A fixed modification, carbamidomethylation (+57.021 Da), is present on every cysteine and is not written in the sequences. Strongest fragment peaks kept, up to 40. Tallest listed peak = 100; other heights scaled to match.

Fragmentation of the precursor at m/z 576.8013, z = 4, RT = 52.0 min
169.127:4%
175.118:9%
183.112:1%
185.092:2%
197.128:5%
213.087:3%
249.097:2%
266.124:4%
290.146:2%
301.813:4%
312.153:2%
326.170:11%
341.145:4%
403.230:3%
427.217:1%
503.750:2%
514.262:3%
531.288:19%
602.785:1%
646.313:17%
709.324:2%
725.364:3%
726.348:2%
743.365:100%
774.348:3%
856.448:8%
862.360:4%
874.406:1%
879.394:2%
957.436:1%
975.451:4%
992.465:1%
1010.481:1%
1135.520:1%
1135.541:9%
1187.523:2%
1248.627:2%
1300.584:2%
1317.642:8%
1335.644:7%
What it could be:
1. HQEEGKTPVEISILPDQIDR (confidence 99%)
Mods: none
Formula: C99H162N28O35
Cleavages seen: 13 of 19
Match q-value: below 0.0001
From protein: Protein arginine N-methyltransferase (SMACR_02353, A0A8S8ZTB2)
Location: 697-716
Taxon: Sordaria macrospora
Fragment annotation:
175.118,y1
290.146,y2
403.230,y3
531.288,y4
646.313,y5
743.365,y6
856.448,y7
266.124,b2
709.324,b6
503.750,b9(2+)
1135.541,b10
1248.627,b11
1335.644,b12
514.262,y4-17
725.364,y6-18
726.348,y6-17
249.097,b2-17
1317.642,b12-18
185.092,int(PD-28)
197.128,int(PV)
213.087,int(PD)
326.170,int(PVE)
341.145,int(PDQ)
427.217,int(TPVE)

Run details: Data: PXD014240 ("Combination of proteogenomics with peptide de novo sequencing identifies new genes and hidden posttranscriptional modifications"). Sample species: Sordaria macrospora. enzyme=trypsin.